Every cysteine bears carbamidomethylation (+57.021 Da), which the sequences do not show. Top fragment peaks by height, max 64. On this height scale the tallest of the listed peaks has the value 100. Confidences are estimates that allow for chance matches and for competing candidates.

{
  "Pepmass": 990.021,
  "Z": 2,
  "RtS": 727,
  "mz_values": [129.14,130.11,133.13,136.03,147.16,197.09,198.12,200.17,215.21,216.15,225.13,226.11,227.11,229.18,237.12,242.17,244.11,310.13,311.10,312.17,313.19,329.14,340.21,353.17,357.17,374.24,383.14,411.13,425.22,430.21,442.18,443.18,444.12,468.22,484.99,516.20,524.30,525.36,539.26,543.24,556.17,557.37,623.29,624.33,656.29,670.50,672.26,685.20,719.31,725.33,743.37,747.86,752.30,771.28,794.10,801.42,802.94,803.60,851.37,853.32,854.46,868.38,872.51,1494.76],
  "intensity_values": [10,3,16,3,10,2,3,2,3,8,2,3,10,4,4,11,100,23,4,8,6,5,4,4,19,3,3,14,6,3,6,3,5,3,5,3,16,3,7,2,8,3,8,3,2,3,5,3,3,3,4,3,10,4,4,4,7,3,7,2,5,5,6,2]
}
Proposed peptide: DQIQAELDSKVEVLTYK
Assignment confidence: confident
Modifications: none
Molecular formula: C87H143N21O31
Calculated monoisotopic mass: 1978.0259 Da
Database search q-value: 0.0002
Precursor neutral mass: 1978.027 Da
Labelled peaks: y1 (147.16), y2 (310.13), y3 (411.13), y4 (524.30), y5 (623.29), y6 (752.30), y7 (851.37), y13 (1494.76), y13^2 (747.86), y15^2 (868.38), b2 (244.11), b3 (357.17), b5 (556.17), b6 (685.20), y1-H2O (129.14), b2-H2O (226.11), b2-NH3 (227.11), b3-NH3 (340.21), b4-NH3 (468.22), b5-NH3 (539.26), a2 (216.15), a3 (329.14), imm. Y (136.03), y4 M+1 (525.36), y5 M+1 (624.33)

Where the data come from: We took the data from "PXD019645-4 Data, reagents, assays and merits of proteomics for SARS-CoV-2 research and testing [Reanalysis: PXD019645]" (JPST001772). Digestion of the proteins employed trypsin. Data were collected on Orbitrap Fusion Lumos. Fragment m/z values are accurate only to about 0.5.